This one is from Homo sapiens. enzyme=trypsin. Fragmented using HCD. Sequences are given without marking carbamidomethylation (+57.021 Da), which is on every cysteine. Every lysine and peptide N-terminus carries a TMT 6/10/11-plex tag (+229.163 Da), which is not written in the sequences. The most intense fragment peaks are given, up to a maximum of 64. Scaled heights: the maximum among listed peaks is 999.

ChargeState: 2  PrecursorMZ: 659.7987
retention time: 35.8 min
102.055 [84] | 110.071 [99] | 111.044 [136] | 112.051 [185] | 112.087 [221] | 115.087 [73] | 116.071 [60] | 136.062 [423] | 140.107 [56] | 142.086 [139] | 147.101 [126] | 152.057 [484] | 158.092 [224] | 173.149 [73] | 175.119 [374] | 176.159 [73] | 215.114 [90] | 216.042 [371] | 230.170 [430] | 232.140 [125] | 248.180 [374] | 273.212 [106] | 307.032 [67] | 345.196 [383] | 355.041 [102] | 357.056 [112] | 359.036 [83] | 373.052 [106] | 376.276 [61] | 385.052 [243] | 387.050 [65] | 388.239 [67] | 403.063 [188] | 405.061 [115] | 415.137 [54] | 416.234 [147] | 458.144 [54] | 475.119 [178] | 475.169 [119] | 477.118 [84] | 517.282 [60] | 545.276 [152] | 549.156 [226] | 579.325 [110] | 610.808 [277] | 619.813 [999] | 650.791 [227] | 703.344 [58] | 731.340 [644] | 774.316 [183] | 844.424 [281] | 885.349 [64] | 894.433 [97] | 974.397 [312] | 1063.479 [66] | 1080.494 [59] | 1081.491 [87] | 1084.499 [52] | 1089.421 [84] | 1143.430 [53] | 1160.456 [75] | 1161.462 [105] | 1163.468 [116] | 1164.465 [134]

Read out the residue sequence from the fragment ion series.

Precursor (2+) at m/z 659.7987: neutral mass 1317.583 Da.

y ladder from the C-terminus, baseline water + proton = 19.018:
y1 175.119: +156.101 = R
y2 232.140: +57.021 = G
y3 475.169: +243.029 = Y(+79.97)
y 774.316: +299.147 = possibly L/I + W (order not shown)
y 974.397: +200.081 = possibly A + E (order not shown)
Final y -> MH+: 344.19 = D with the terminal +229.16

Take a proton (1.007) as the start and read the b series from the N-terminus:
b1 345.196: +344.189 = D with the terminal +229.16
b2 416.234: +71.038 = A
b3 545.276: +129.042 = E
b 731.340: +186.064 = possibly W, or A + D, or E + G (order not shown)
b 844.424: +113.084 = L/I
From the last b ion to the whole peptide (MH+ - H2O): 456.16 = an unresolved gap

Sequence with mass gaps: DAE<186.064>LY(+79.97)GR. Any L could be I.

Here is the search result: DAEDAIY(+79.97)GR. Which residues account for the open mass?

186.064: DA, 186.064 by calculation
Calculated mass 1317.581 Da; observed 1317.583 Da.

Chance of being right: 99%
Peak assignments: y1 175.119 | y2 232.140 | y3 475.169 | y6 774.316 | y8 974.397 | b1 345.196 | b2 416.234 | b3 545.276 | b5 731.340 | b6 844.424 | y1-NH3 158.092 | y2-NH3 215.114 | y3-NH3 458.144 | y7-H2O 885.349 | a2 388.239 | a3 517.282 | a5 703.344 | p-H3PO4++ 610.808 | p-H2O++ 650.791 | imm E 102.055 | imm R-NH3 112.087 | imm Y(ph) 216.042 | whole tag 230.170